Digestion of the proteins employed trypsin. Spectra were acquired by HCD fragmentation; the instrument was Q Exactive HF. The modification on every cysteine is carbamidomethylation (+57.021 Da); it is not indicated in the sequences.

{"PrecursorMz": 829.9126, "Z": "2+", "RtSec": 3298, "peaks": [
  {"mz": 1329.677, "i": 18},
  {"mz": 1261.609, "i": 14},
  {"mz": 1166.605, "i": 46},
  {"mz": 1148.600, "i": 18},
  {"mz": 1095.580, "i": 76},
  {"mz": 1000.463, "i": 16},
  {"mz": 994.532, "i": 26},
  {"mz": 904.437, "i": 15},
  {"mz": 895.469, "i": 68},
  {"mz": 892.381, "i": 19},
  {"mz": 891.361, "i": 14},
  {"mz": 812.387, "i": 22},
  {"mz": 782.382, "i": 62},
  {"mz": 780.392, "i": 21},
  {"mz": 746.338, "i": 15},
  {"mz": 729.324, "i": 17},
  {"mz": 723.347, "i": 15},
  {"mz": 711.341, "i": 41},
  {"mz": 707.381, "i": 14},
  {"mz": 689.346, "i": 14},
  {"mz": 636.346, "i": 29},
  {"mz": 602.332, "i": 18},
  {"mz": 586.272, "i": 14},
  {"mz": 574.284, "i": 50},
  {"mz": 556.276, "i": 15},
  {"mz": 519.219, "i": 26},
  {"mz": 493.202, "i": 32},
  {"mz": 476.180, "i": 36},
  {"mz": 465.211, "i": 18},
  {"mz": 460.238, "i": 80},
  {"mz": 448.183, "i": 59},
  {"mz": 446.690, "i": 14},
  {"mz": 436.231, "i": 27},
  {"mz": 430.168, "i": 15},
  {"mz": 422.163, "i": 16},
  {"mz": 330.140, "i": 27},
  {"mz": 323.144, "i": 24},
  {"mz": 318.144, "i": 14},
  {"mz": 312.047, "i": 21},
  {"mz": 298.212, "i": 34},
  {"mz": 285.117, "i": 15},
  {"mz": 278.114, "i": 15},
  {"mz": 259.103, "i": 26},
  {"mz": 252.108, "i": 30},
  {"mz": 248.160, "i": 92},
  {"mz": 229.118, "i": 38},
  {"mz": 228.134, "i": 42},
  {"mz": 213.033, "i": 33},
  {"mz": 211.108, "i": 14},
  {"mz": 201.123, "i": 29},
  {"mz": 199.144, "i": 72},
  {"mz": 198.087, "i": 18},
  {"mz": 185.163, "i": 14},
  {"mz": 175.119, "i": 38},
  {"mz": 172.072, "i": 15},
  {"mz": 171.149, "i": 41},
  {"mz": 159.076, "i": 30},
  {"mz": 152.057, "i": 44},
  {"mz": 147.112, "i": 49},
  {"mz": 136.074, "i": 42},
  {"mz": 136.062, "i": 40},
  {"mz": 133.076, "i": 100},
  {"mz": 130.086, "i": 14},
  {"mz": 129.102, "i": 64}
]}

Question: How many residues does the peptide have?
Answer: The peptide has 16 residues.

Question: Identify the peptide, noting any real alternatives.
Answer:
1) ASGNYATVIAHNPDTK	secure

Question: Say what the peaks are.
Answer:
- y1-H2O, 129.10
- y1-NH3, 130.09
- imm. Y, 136.07
- y1, 147.11
- b2, 159.08
- GN internal, 172.07
- b3-H2O, 198.09
- TV internal, 201.12
- y2, 248.16
- HN internal, 252.11
- SGN internal, 259.10
- NY internal, 278.11
- AHN internal, 323.14
- b4, 330.14
- SGNY internal, 422.16
- IAHN internal, 436.23
- y4, 460.24
- a5, 465.21
- b5-NH3, 476.18
- b5, 493.20
- y5-H2O, 556.28
- y5, 574.28
- y6, 711.34
- b8-H2O, 746.34
- y7, 782.38
- y8, 895.47
- y9, 994.53
- y10, 1095.58
- y11-H2O, 1148.60
- y11, 1166.61
- y12, 1329.68

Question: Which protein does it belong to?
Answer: Large ribosomal subunit protein uL2 (rpl-8, Q9XVF7, Caenorhabditis elegans), residues 129 to 144.

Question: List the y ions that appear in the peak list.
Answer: y1, y2, y4, y5, y6, y7, y8, y9, y10, y11 and y12.